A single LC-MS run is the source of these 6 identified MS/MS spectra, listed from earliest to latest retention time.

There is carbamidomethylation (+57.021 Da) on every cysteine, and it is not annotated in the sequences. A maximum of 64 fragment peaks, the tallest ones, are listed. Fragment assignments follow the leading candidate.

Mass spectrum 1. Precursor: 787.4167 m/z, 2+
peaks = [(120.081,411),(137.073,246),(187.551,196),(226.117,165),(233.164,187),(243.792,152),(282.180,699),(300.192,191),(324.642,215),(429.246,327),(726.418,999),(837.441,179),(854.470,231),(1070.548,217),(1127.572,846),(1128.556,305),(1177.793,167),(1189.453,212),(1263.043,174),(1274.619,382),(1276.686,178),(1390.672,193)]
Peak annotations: 429.246 is y4; 726.418 is y7 +PLS; 854.470 is y8 +Q; 1070.548 is y10 +SE; 1127.572 is y11 +G; 300.192 is b3 +VSL; 837.441 is y8-NH3; 282.180 is b3-H2O; 1128.556 is b11-NH3; 226.117 is QP internal; 120.081 is immonium F
Possible identities: {"VSLFGSEQPLSGPQK": 0.90}
Calculated monoisotopic mass: 1572.8148 Da; Protein match: Uncharacterized protein (LOC112291350, A0A2K1JH71); Location: 74-88; Neutral mass: 1572.819 Da; Residues whose order the peaks leave open: V1-L3, S6-E7, P9-S11, G12-K15

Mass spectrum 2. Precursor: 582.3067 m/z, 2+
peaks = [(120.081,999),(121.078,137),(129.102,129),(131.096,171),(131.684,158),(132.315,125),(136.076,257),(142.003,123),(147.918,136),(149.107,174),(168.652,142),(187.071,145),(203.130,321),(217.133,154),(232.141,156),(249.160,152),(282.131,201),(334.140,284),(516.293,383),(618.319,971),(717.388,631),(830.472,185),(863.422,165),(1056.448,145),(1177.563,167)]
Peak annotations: 232.141 is y2 +GR; 618.319 is y6; 717.388 is y7 +V; 830.472 is y8 +L; 187.071 is b2 +EG; 334.140 is b3 +F; 120.081 is immonium F
Possible identities: {"EGFLVGSIEGR": 0.99}
Calculated monoisotopic mass: 1162.5982 Da; Neutral mass: 1162.599 Da; Residues whose order the peaks leave open: E1-G2, G6-E9, G10-R11

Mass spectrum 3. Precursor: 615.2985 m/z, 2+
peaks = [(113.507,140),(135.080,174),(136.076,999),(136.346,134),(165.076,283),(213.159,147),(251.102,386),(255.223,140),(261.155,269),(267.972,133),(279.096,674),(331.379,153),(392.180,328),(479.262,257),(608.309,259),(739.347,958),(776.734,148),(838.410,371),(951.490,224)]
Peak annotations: 261.155 is y3 +GGK; 479.262 is y5 +AF; 608.309 is y6 +E; 739.347 is y7 +M; 838.410 is y8 +V; 951.490 is y9 +L; 279.096 is b2 +YD; 392.180 is b3 +L; 251.102 is a2; 213.159 is LV internal; 136.076 is immonium Y
Possible identities: {"YDLVMEAFGGK": 0.99}
Calculated monoisotopic mass: 1228.5798 Da; Protein match: 2-hydroxyacyl-CoA lyase (LOC112279961, A9TV75); Location: 523-533; Neutral mass: 1228.582 Da; Residues whose order the peaks leave open: Y1-D2, A7-F8, G9-K11

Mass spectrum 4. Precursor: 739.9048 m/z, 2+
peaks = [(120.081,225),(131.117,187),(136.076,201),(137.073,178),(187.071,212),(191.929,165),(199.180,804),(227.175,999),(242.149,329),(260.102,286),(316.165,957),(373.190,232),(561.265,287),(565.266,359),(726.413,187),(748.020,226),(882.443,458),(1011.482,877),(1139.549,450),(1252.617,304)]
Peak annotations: 565.266 is y4; 882.443 is y7 +GFI; 1011.482 is y8 +E; 1139.549 is y9 +Q; 1252.617 is y10 +L; 227.175 is b2 +IL; 561.265 is y9-H2O(2+); 199.180 is a2; 187.071 is EG internal; 242.149 is LQ internal; 120.081 is immonium F
Possible identities: {"ILLQEGFIENFR": 0.90}
Calculated monoisotopic mass: 1477.7929 Da; Protein match: Small ribosomal subunit protein uS8c (rps8, Q6YXL1); Location: 38-49; Neutral mass: 1477.795 Da; Residues whose order the peaks leave open: G6-I8, E9-R12

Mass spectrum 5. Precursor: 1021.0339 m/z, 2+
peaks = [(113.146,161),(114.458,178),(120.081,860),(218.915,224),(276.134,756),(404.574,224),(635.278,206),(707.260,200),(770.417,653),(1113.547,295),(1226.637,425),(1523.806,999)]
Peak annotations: 770.417 is y7; 1113.547 is y10 +EDV; 1226.637 is y11 +I; 1523.806 is y14 +PTV; 276.134 is b3 +GAF; 120.081 is immonium F
Possible identities: {"GAFIEPTVIEDVPIEANAR": 0.90}
Calculated monoisotopic mass: 2040.0528 Da; Protein match: NADP-dependent glyceraldehyde-3-phosphate dehydrogenase (LOC112284313, A9SS48); Location: 375-393; Neutral mass: 2040.053 Da; Residues whose order the peaks leave open: G1-F3, I4-E5, P6-V8, E10-V12, P13-R19

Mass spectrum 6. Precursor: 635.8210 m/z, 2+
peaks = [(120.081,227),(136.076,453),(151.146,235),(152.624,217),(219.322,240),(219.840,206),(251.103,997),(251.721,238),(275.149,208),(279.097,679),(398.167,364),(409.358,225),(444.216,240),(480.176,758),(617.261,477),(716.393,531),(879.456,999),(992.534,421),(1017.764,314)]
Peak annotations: 716.393 is y6; 879.456 is y7 +Y; 992.534 is y8 +L; 279.097 is b2 +DY; 251.103 is a2; 136.076 is immonium Y
Possible identities: {"DYLYEELLGR": 0.90}
Calculated monoisotopic mass: 1269.6241 Da; Protein match: Eukaryotic translation initiation factor 2 subunit beta (LOC112283288, A9TZG8); Location: 120-129; Neutral mass: 1269.627 Da; Residues whose order the peaks leave open: D1-Y2, E5-R10

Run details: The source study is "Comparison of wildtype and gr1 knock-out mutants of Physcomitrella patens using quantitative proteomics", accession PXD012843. Sample source (organism): Physcomitrium patens. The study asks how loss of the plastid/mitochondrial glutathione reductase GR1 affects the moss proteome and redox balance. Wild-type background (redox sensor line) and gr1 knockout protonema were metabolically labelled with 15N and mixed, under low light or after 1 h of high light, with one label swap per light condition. The sample: material: protonema; treatment: high light; time: 1 h; mixed genotypes: wild type background (plastid roGFP2 sensor line) and gr1 knockout. The protease used was trypsin. Setup: Q Exactive, HCD.